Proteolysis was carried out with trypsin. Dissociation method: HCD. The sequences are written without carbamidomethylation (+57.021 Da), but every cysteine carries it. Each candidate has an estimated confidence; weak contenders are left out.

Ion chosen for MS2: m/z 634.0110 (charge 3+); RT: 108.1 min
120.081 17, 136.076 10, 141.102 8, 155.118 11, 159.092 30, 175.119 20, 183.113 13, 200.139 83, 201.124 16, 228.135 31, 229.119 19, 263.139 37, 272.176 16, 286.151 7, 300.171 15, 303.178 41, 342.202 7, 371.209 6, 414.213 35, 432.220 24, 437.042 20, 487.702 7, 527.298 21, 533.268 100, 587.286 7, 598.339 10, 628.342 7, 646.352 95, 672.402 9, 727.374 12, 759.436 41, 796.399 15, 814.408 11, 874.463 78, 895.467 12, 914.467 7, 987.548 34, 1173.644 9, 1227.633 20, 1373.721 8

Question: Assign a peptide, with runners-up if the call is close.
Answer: {"NIWLAESVLDILTEQR": 0.99}

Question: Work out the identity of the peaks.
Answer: [(533.268, "y4"), (646.352, "y5"), (200.139, "a2"), (874.463, "y7"), (759.436, "y6"), (303.178, "y2"), (414.213, "b3"), (987.548, "y8"), (228.135, "b2"), (159.092, "imm(W)"), (432.220, "y3"), (527.298, "b4"), (175.119, "y1"), (229.119, "int. LD"), (201.124, "int. LD-28"), (272.176, "int. IW-28"), (796.399, "b7-18"), (300.171, "int. IW"), (727.374, "b6"), (895.467, "b8-18"), (814.408, "b7"), (598.339, "b5"), (1173.644, "y10"), (1373.721, "y12"), (628.342, "p-17^3"), (286.151, "y2-17"), (342.202, "int. LDI"), (371.209, "int. WLA")]

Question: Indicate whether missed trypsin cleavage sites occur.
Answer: There are none.

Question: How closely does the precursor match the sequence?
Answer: The deviation from the calculated m/z of 634.0107 is +0.5 ppm.

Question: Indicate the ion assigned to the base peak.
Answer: m/z 533.268 is assigned as y4, that is, the last 4 residues (TEQR), charge 1+.